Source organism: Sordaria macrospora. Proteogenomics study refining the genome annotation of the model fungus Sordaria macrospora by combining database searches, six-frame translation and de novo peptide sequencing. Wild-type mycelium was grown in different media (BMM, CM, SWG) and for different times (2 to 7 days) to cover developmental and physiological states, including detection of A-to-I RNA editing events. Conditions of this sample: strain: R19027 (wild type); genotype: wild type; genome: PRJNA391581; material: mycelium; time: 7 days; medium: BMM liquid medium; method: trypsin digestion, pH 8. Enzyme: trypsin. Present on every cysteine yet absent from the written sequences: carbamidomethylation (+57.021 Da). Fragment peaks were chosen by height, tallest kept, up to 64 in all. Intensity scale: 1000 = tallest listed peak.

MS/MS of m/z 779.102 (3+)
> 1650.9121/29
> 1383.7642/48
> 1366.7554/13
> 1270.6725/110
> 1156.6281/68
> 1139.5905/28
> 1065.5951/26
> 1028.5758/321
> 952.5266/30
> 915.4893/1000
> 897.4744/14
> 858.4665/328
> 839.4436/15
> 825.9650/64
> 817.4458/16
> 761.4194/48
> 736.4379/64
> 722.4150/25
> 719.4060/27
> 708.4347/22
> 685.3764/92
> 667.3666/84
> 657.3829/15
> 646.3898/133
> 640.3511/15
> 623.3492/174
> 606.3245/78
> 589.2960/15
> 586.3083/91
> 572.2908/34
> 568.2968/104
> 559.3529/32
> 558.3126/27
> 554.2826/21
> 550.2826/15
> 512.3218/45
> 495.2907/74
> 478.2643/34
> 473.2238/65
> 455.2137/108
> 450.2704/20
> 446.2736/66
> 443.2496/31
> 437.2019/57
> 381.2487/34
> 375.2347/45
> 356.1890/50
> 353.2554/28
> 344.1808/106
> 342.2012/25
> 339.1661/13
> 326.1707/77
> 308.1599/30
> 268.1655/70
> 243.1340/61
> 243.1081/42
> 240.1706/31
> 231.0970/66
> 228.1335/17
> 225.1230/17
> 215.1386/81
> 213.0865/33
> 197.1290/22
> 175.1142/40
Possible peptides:
1) ELTELVPGILNQLGPDSLASLR (99%)
Molecular formula: C103H175N27O34
Intensity explained: 85%
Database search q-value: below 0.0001
From protein: Nascent polypeptide-associated complex subunit beta (SMACR_02877, A0A8S8ZTW5)
Neutral mass: 2334.284 Da
Assigned peaks:
mz,ion
197.1290,int VP
213.0865,int PD
215.1386,a2
225.1230,b2-H2O
228.1335,int LN
231.0970,int TE
243.1081,int NQ
243.1340,b2
268.1655,int PGI
326.1707,b3-H2O
342.2012,int ELV
344.1808,b3
375.2347,y3
381.2487,int PGIL
443.2496,int TELV
446.2736,y4
455.2137,b4-H2O
473.2238,b4
495.2907,int PGILN
558.3126,a5
559.3529,y5
568.2968,b5-H2O
586.3083,b5
623.3492,int PGILNQ
646.3898,y6
657.3829,a6
667.3666,b6-H2O
685.3764,b6
761.4194,y7
817.4458,y16-NH3(2+)
825.9650,y16(2+)
839.4436,b8
858.4665,y8
897.4744,y9-H2O
915.4893,y9
952.5266,b9
1028.5758,y10
1139.5905,y11-NH3
1156.6281,y11
1270.6725,y12
1383.7642,y13
1650.9121,y16